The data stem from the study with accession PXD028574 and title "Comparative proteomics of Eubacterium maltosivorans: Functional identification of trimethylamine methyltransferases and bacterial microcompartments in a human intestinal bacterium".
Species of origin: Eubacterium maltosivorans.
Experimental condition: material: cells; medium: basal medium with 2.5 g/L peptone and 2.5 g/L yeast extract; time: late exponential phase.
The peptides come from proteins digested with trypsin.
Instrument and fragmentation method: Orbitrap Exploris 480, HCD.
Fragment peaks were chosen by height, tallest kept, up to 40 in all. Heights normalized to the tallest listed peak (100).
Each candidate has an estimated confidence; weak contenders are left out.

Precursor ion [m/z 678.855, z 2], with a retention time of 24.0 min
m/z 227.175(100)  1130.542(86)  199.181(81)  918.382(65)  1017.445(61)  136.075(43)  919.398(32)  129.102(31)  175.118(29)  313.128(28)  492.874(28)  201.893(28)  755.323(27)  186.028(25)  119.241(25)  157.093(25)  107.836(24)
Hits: {"ILIVYDDNTYK": "90%"}
Formula: C63H97N13O20; Share of listed intensity explained: 67%; Protein match: sn-glycerol-1-phosphate dehydrogenase (CPZ25_014105, A0A4P9C9Y8); Residues whose order the peaks leave open: D6-K11
Peak annotations: y6 = 755.323, y7 = 918.382, y8 = 1017.445, y9 = 1130.542, b2 = 227.175, y1-H2O = 129.102, a2 = 199.181, imm(Y) = 136.075